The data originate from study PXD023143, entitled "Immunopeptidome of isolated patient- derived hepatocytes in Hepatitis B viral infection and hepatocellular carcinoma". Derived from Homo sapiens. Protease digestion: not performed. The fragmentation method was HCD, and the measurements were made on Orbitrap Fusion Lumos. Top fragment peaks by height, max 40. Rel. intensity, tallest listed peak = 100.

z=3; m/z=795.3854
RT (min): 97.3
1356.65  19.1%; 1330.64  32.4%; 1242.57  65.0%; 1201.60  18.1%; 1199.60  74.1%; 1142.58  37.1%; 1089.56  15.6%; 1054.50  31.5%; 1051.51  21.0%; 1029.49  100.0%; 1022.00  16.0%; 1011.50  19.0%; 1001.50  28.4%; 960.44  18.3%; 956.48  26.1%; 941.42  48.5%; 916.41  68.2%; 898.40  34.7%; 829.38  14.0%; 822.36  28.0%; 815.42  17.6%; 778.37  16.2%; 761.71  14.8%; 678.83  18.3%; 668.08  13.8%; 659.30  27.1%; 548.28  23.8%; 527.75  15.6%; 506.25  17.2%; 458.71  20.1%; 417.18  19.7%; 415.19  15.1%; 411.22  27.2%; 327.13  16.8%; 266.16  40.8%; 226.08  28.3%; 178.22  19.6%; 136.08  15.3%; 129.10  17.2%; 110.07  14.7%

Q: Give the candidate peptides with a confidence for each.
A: [Acetyl]-SNTQAERSIIGMIDMFHKYT
Est. probability: 0.98
Other possibilities: none

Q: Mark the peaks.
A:
y3 +KYT	411.22
y4 +H	548.28
y7 +DMF	941.42
y8 +I	1054.50
y8 2+	527.75
y10 +GM	1242.57
y16 2+	956.48
b7	829.38
b7 2+	415.19
b8 +S	916.41
b8 2+	458.71
b9 +I	1029.49
b10 +I	1142.58
b11 +G	1199.60
b12 +M	1330.64
b18 2+	1051.51
b2-H2O	226.08
b3-H2O	327.13
b8-H2O	898.40
b9-H2O 2+	506.25
a9	1001.50
int HK	266.16
int GMID	417.18
imm H	110.07
imm Y	136.08

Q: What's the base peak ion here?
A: m/z 1029.49 represents b9, namely the first 9 residues (SNTQAERSI), charge 1+.

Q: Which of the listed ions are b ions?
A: b7, b8, b9, b10, b11, b12 and b18.

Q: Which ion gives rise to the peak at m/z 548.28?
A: mz=548.28; ion=y4; description=the last 4 residues (HKYT), charge 1+

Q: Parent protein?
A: Protein S100-A7A (S100A7A, Q86SG5), residues 2 to 21; number of other genes with the same peptide: 1.